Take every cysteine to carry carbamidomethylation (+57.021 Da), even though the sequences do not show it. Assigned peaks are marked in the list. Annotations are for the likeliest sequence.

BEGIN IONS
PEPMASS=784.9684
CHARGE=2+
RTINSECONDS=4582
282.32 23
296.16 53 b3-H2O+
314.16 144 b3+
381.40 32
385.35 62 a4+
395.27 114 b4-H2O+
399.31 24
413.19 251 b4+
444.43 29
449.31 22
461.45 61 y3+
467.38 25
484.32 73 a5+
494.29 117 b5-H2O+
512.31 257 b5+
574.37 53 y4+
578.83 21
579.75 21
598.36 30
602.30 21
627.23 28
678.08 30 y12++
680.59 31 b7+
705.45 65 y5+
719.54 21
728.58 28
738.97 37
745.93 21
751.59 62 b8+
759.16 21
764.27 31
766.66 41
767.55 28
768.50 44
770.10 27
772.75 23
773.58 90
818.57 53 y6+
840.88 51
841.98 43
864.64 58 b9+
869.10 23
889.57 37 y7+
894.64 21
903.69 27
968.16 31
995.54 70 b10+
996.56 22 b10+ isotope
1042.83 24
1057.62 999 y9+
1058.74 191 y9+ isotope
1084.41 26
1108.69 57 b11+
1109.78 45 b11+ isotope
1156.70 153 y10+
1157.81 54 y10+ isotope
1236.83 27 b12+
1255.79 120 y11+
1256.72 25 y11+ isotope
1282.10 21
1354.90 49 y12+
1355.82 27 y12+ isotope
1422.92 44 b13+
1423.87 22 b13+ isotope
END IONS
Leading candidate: TLVVVPAALMLQWK (near certain, 99%)
PTMs: none
Monoisotopic mass: 1567.9160 Da
Error: +4.0 ppm
Intensity explained: 78%
Cleavages seen: 11 of 13
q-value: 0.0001
Precursor neutral mass: 1567.922 Da

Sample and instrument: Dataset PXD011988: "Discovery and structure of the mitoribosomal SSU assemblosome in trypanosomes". The origin of the sample is Trypanosoma brucei brucei TREU927. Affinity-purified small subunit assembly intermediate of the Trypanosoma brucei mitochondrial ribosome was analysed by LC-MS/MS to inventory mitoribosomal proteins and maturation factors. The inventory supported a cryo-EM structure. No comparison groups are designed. Reduction (TCEP), alkylation (iodoacetamide), Lys-C and trypsin digestion, Sep-Pak tC18 cleanup; LC-MS/MS on LTQ Orbitrap Elite, 120,000 resolution MS1, ion trap fragmentation. Sample details: strain: TREU927; material: affinity-purified mitoribosomal small subunit assembly intermediate. Cleaved with trypsin. Analysis was carried out on LTQ Orbitrap Elite. Fragments were measured at unit resolution, so match them within 0.5 m/z.